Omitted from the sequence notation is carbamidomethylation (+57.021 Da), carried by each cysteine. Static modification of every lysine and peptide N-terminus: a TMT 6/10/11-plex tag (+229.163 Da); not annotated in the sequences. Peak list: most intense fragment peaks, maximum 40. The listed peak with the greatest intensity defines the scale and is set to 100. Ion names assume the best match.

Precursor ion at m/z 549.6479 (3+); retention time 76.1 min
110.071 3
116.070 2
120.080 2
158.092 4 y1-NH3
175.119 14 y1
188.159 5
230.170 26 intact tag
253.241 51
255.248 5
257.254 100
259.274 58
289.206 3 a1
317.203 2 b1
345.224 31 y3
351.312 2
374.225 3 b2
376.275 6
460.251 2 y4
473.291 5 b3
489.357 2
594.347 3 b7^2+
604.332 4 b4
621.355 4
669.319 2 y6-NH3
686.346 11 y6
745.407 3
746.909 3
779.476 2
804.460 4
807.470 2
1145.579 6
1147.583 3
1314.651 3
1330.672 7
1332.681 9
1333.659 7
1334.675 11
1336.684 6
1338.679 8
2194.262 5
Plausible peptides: {"SGVMKPEDGLR": "99%"}
Calculated mass: 1645.9227 Da | Precursor mass error: -0.5 ppm | Backbone bonds with an ion: 8 of 10 | Taxon: Mytilus galloprovincialis | Measured neutral mass: 1645.922 Da

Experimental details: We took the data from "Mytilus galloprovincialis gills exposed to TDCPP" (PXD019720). Sample source (organism): Mytilus galloprovincialis. Sample details: run type: fraction series; material: gills; mixed conditions: control, solvent control (acetone) and TDCPP 10 µg/L at 7 and 28 days; extract: high pH reversed-phase peptide fraction; fraction: fraction 5. The peptides result from digestion with trypsin. Instrument for these spectra: LTQ Orbitrap Elite.